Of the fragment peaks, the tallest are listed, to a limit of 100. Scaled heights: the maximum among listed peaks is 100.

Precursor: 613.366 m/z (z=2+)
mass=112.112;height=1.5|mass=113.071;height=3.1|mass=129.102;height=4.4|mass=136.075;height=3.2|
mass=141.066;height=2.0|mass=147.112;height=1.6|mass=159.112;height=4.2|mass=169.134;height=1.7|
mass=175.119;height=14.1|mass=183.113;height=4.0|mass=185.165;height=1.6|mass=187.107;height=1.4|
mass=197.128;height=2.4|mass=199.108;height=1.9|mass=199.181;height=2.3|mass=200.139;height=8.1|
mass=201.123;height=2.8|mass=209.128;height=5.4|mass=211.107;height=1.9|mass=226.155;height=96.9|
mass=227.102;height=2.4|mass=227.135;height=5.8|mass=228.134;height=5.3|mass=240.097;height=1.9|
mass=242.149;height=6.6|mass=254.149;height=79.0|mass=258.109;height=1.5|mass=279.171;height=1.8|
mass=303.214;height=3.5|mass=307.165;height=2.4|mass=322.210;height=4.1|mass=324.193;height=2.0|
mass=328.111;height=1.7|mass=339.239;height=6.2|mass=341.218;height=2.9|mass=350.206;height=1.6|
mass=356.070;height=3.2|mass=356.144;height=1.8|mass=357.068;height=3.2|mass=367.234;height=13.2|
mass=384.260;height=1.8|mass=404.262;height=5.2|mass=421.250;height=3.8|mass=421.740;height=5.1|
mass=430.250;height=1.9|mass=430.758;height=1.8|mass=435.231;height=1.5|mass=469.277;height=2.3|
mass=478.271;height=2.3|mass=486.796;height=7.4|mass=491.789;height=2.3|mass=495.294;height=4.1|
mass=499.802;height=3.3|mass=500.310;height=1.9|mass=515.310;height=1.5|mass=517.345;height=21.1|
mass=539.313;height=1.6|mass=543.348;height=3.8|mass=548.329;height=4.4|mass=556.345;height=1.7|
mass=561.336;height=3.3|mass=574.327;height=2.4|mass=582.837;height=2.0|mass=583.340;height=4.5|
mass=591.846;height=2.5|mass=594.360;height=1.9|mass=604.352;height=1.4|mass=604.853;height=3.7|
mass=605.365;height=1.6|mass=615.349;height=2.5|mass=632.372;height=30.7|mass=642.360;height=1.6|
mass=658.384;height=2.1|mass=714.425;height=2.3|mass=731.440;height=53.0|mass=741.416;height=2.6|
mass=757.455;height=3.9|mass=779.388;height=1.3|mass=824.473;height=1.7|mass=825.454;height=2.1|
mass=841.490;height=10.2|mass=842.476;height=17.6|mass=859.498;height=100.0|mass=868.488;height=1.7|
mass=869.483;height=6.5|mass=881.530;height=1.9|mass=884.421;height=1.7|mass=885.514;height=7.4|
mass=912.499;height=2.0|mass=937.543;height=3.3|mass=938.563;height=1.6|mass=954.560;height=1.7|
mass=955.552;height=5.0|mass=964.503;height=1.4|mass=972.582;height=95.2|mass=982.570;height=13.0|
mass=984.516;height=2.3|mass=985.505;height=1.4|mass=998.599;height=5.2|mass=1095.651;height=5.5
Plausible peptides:
* (+26)-NLLQVDLTKR	70%
Observed mass: 1224.717 Da
Labelled peaks:
* 175.119 = y1+
* 303.214 = y2+
* 404.262 = y3+
* 517.345 = y4+
* 632.372 = y5+
* 731.440 = y6+
* 859.498 = y7+
* 430.250 = y7++
* 972.582 = y8+
* 486.796 = y8++
* 141.066 = b1+
* 254.149 = b2+
* 367.234 = b3+
* 495.294 = b4+
* 594.360 = b5+
* 615.349 = y5-NH3+
* 841.490 = y7-H2O+
* 842.476 = y7-NH3+
* 421.250 = y7-H2O++
* 421.740 = y7-NH3++
* 955.552 = y8-NH3+
* 350.206 = b3-NH3+
* 478.271 = b4-NH3+
* 113.071 = a1+
* 226.155 = a2+
* 339.239 = a3+
* 604.853 = p-NH3++
* 200.139 = internal QV-CO
* 228.134 = internal QV
* 242.149 = internal LQ
* 341.218 = internal LQV

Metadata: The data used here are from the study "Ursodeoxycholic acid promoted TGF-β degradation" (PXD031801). The biological source of the sample is Mus musculus. The digestion used trypsin. Fragmentation by HCD; spectra measured on Orbitrap Fusion Lumos.